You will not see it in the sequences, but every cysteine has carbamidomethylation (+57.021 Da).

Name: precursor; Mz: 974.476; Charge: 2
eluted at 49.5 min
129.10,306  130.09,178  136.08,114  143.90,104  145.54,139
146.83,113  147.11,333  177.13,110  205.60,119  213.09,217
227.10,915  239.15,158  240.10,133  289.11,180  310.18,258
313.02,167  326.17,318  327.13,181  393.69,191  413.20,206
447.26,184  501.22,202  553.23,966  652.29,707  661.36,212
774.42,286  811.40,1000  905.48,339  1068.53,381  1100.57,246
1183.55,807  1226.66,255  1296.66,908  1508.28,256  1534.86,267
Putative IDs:
- (-17.03)-QQSPEVLDYMLQKEEK (secure)
Chemical formula: C85H134N20O30S
Explained intensity: 72%
Backbone bonds with an ion: 10 of 15
Precursor neutral mass: 1946.937 Da
Fragment matches: 129.10 is y1-H2O, 130.09 is y1-NH3, 136.08 is Imm-Y, 147.11 is y1, 227.10 is int. PE, 240.10 is b2, 326.17 is int. PEV, 327.13 is b3, 413.20 is int. SPEV, 553.23 is b5, 652.29 is b6, 661.36 is y5, 774.42 is y6, 811.40 is y13(2+), 905.48 is y7, 1068.53 is y8, 1183.55 is y9, 1296.66 is y10

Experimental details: Species of origin: Homo sapiens. The enzyme used for digestion was trypsin. Fragmented using HCD.